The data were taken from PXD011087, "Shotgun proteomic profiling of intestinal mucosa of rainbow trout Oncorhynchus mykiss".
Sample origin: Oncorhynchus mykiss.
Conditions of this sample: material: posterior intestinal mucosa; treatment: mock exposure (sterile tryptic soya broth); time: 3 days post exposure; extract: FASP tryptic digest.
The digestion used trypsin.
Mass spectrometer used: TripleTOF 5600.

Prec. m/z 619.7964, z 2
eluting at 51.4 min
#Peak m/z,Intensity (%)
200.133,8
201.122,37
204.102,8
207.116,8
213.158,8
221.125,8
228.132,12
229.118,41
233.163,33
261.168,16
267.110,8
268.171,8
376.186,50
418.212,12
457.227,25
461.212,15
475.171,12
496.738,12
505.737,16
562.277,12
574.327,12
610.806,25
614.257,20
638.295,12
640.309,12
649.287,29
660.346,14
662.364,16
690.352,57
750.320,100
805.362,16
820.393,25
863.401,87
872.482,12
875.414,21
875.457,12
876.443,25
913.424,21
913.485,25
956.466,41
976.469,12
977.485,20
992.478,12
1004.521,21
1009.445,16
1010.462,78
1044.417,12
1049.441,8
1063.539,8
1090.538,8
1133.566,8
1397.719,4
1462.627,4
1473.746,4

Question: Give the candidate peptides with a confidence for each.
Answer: DLFLTC[Carbamidomethyl]AQDR 99%

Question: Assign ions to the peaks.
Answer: 201.122 -> a2+; 229.118 -> b2+; 376.186 -> b3+; 496.738 -> y8-H2O++; 505.737 -> y8++; 562.277 -> y9++; 750.320 -> y6+; 863.401 -> y7+; 1010.462 -> y8+

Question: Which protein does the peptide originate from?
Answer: EMAP like 4 (EML4, A0A8C7RKE5), residues 659 to 668; number of other genes with the same peptide: 3.